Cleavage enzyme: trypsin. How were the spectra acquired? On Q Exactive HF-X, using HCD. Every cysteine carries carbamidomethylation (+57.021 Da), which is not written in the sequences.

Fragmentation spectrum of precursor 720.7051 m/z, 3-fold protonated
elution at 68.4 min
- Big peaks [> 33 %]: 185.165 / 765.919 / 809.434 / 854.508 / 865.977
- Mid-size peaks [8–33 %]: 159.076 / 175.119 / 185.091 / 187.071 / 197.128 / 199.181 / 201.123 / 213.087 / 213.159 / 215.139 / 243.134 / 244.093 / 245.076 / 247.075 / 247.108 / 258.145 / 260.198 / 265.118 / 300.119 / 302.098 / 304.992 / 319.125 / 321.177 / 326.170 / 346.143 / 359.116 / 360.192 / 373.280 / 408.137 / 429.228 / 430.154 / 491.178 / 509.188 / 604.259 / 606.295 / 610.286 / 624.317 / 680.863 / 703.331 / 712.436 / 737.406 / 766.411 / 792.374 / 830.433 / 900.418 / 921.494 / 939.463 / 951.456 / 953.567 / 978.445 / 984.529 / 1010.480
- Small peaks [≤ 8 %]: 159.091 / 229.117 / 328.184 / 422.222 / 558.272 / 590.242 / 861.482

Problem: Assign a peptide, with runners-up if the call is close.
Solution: ADDQLSGIIIRPVGDGMTSSK
Chance of being right: 0.99

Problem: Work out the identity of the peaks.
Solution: a2+ 159.08, b2+ 187.07, LSG internal 258.15, b3+ 302.10, y3+ 321.18, DDQ internal 359.12, y4+ 422.22, b4+ 430.15, y6+ 610.29, y12++ 624.32, y13++ 680.86, y14++ 737.41, y15++ 765.92, y16++ 809.43, y17++ 865.98, y18-NH3++ 921.49, y10+ 978.45

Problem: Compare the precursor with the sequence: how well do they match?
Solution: The calculated m/z comes out at 720.7037, for an error of +2.0 ppm.

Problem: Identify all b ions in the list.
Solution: b2, b3 and b4.